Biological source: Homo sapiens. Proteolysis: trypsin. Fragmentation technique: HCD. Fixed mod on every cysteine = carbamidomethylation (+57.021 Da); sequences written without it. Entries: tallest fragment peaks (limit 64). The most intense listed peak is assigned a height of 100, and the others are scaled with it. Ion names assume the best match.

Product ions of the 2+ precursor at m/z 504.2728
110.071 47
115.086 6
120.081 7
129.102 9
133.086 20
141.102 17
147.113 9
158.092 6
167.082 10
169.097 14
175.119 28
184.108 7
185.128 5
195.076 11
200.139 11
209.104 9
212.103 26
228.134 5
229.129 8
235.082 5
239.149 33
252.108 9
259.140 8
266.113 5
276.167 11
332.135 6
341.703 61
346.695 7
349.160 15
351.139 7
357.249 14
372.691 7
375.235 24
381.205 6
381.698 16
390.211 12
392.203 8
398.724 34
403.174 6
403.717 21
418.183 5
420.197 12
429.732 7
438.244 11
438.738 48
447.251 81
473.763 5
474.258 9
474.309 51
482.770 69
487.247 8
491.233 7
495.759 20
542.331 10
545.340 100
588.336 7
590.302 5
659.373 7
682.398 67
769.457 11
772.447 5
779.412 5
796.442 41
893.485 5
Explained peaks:
175.119 → y1 +R
276.167 → y2 +T
375.235 → y3 +V
545.340 → y5 +AV
682.398 → y6 +H
341.703 → y6++
796.442 → y7 +N
398.724 → y7++
447.251 → y8++ +P
212.103 → b2 +(carb)-AP
158.092 → y1-NH3
259.140 → y2-NH3
779.412 → y7-NH3
390.211 → y7-NH3++
438.244 → y8-H2O++
438.738 → y8-NH3++
184.108 → a2
495.759 → precursor-NH3++
209.104 → int. HA
252.108 → int. NH
349.160 → int. PNH
420.197 → int. PNHA
110.071 → imm H
Hits:
1. (carb)-APNHAVVTR - 99%
PTMs: carbamylation on the N-terminus; Chemical formula: C42H70N16O13; Theoretical neutral mass: 1006.5308 Da; Matched intensity: 59%; Measured neutral mass: 1006.531 Da; Order not fixed by the main ion series: A5-V6